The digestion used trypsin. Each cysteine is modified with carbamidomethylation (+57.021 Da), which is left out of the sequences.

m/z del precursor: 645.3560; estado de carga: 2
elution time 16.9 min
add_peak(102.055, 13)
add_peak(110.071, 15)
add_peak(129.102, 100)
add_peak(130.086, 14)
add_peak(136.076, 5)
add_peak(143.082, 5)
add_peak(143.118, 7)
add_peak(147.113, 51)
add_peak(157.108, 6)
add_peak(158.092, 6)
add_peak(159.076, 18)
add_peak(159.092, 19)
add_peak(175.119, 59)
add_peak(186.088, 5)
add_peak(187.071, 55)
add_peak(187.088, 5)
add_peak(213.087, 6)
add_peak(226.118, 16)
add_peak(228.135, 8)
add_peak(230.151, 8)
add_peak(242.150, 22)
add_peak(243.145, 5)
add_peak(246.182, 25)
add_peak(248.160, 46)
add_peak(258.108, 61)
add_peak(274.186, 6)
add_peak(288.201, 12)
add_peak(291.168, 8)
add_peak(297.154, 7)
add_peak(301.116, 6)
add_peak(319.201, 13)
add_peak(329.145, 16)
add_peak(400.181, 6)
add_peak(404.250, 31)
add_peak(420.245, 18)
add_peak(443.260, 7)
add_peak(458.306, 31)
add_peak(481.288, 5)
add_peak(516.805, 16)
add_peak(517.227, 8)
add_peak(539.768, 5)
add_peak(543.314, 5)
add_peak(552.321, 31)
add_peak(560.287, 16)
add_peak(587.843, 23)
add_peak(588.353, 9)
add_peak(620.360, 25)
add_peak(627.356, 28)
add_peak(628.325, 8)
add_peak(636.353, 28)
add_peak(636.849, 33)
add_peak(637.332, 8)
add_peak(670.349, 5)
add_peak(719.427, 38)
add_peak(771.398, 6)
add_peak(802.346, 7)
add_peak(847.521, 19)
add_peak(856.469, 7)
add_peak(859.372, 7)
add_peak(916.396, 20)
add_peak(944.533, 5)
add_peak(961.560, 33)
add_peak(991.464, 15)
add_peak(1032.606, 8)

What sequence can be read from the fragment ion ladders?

Converting the precursor at m/z 645.3560 (2+) to neutral mass gives 1288.697 Da.

Take water plus a proton (19.018) as the start and read the y series from the C-terminus:
y1 147.113: +128.095 = K
y2 248.160: +101.047 = T
y4 420.245: +172.085 = a gap that may be A + T (this step gives no order)
y6 620.360: +200.115 = a gap that may be L/I + S, or T + V (this step gives no order)
y7 719.427: +99.067 = V
y8 847.521: +128.094 = K
y9 961.560: +114.039 = N
y10 1032.606: +71.046 = A
From the last y ion to the whole peptide (MH+): 257.10 = a gap that may be A + W, or C(+57.02) + P, or E + Q (this step gives no order)

Reading the b ions from the N-terminus, with a proton (1.007) as the start:
b? 187.071: +186.064 = a gap that may be W, or A + D, or E + G (this step gives no order)
b? 258.108: +71.037 = A
b? 329.145: +71.037 = A
b? 670.349: +341.204 = a gap of unknown composition
b? 771.398: +101.049 = T

Given the precursor mass, the b ion at 771.398 and the y ion at 420.245 break bonds that are 99.07 apart: V

So far the sequence reads (186.064 Da)AANKVTV(172.085 Da)TK, with masses in place of the unread parts.

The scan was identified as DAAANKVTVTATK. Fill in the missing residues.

186.064: DA, 186.064 by calculation
172.085: TA, 172.085 by calculation
Total: 1288.699 Da calculated, 1288.697 Da from the precursor.

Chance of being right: 0.99
Annotation: 129.102 [y1-H2O], 130.086 [y1-NH3], 143.082 [int AA], 147.113 [y1], 158.092 [int AN-CO], 159.076 [a2], 186.088 [int AN], 187.071 [b2], 230.151 [y2-H2O], 243.145 [int NK], 248.160 [y2], 258.108 [b3], 329.145 [b4], 420.245 [y4], 443.260 [int NKVT], 481.288 [y9^2], 516.805 [y10^2], 543.314 [y11-H2O^2], 552.321 [y11^2], 587.843 [y12^2], 620.360 [y6], 636.353 [parent-H2O^2], 636.849 [parent-NH3^2], 670.349 [b7], 719.427 [y7], 771.398 [b8], 847.521 [y8], 944.533 [y9-NH3], 961.560 [y9], 1032.606 [y10]